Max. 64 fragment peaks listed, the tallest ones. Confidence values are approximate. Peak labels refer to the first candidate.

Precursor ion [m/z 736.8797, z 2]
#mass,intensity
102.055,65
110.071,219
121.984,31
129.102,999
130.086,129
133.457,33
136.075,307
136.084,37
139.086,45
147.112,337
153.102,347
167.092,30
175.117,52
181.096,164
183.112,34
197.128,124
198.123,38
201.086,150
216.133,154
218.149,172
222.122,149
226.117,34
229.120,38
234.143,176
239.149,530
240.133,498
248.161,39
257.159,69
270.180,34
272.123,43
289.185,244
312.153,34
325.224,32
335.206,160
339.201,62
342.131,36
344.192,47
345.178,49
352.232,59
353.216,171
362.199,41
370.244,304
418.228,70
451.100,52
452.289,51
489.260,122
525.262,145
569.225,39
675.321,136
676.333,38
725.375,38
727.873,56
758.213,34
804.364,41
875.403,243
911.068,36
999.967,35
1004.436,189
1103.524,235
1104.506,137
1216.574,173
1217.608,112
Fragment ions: 147.112 y1; 218.149 y2; 289.185 y3; 418.228 y4; 489.260 y5; 675.321 y7; 804.364 y8; 875.403 y9; 1004.436 y10; 1103.524 y11; 1216.574 y12; 257.159 b2; 370.244 b3; 129.102 y1-18; 130.086 y1-17; 239.149 b2-18; 240.133 b2-17; 352.232 b3-18; 353.216 b3-17; 452.289 b4-17; 727.873 precursor-18^2; 201.086 int Q[Deamidated]A; 272.123 int AEA; 102.055 E immonium
Candidate: QKIVQ[Deamidated]AEGEAEAAK, 99%
Mods: deamidation on Q5; Monoisotopic mass: 1471.7518 Da; Precursor mass error: -4.7 ppm; Cleavages seen: 11 of 13; Protein's organism: Homo sapiens

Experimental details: The sample originates from Homo sapiens. Sample conditions: strain: HEK293; material: NOX4 co-immunoprecipitate from cell lysate; treatment: bait: anti-NOX4 antibody; mixed: NOX4 overexpressing versus control HEK293 cells; fraction: gel slice 04. Proteolytic enzyme: trypsin. The peptide ions were fragmented by HCD.